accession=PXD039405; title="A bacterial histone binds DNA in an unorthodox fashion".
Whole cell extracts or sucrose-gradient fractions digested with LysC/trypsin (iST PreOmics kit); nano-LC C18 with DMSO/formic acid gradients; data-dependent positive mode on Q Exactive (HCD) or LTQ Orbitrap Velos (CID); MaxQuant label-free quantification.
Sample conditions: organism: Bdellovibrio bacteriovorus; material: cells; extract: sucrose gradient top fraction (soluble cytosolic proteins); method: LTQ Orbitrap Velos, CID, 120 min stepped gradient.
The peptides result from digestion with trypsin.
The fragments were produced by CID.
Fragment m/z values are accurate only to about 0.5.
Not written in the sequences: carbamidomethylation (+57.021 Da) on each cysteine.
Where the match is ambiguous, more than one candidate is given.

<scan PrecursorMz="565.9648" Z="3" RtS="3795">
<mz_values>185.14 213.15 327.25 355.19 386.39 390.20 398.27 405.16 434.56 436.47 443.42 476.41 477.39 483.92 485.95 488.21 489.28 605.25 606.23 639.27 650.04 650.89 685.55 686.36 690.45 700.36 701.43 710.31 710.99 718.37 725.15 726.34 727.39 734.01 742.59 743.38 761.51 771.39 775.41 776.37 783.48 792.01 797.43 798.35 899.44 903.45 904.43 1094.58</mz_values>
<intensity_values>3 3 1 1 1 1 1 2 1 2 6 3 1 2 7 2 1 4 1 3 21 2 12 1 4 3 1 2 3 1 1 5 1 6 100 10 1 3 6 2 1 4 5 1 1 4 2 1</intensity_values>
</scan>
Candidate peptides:
1) LVNAGM[Oxidation]PTHVEAEALK (prob. 0.90)
PTMs: oxidation on M6 | Precursor mass error: +3.8 ppm | Intensity explained: 59% | Cleavages seen: 5 of 15 | Protein: Lon protease 2 (lon2, Q6MGP8) | Location: 263-278 | Protein's organism: Bdellovibrio bacteriovorus | Precursor neutral mass: 1694.873 Da
What each peak is:
650.04 → y12²⁺
685.55 → y13²⁺
742.59 → y14²⁺
792.01 → y15²⁺
213.15 → b2
775.41 → b15²⁺
185.14 → a2